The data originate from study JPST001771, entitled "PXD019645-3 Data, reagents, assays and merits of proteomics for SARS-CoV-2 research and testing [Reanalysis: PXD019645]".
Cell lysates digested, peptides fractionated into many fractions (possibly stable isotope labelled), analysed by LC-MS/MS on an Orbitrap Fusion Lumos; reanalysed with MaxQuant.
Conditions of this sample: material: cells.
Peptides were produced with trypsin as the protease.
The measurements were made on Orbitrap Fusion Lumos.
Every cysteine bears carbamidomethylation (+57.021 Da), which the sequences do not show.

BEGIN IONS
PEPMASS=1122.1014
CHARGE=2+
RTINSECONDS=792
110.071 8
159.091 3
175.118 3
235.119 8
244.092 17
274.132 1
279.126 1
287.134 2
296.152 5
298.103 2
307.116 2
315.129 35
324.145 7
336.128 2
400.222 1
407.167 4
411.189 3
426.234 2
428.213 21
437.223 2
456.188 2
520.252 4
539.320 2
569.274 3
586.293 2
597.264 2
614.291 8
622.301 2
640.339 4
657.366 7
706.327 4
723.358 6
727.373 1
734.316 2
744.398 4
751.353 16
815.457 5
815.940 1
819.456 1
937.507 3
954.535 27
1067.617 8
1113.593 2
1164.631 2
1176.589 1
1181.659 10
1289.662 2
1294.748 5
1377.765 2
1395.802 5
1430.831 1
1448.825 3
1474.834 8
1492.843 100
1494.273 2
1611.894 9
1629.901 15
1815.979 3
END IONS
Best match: NEALWHPTLNLPLSPQGTVR
Est. probability: 0.99
Modified residues: none
Calculated mass: 2242.1859 Da
Explained intensity: 90%
Bond coverage: 13 of 19
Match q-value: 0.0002
Neutral mass: 2242.188 Da
Residues the ladder does not order: N1-E2, P12-L13, P15-V19
Assigned peaks:
m/z 110.07: imm. H
m/z 159.09: imm. W
m/z 175.12: y1
m/z 235.12: internal HP
m/z 244.09: b2
m/z 287.13: a3
m/z 296.15: internal WH-CO
m/z 298.10: b3-NH3
m/z 315.13: b3
m/z 324.15: internal WH
m/z 411.19: b4-NH3
m/z 426.23: internal PTLN
m/z 428.21: b4
m/z 539.32: internal PTLNL
m/z 586.29: a5
m/z 597.26: b5-NH3
m/z 614.29: b5
m/z 640.34: y6-NH3
m/z 657.37: y6
m/z 723.36: a6
m/z 727.37: y7-NH3
m/z 744.40: y7
m/z 751.35: b6
m/z 815.46: y15²⁺
m/z 937.51: y9-NH3
m/z 954.54: y9
m/z 1067.62: y10
m/z 1113.59: p-NH3²⁺
m/z 1164.63: y11-NH3
m/z 1181.66: y11
m/z 1289.66: b11
m/z 1294.75: y12
m/z 1395.80: y13
m/z 1474.83: y14-H2O
m/z 1492.84: y14
m/z 1611.89: y15-H2O
m/z 1629.90: y15
m/z 1815.98: y16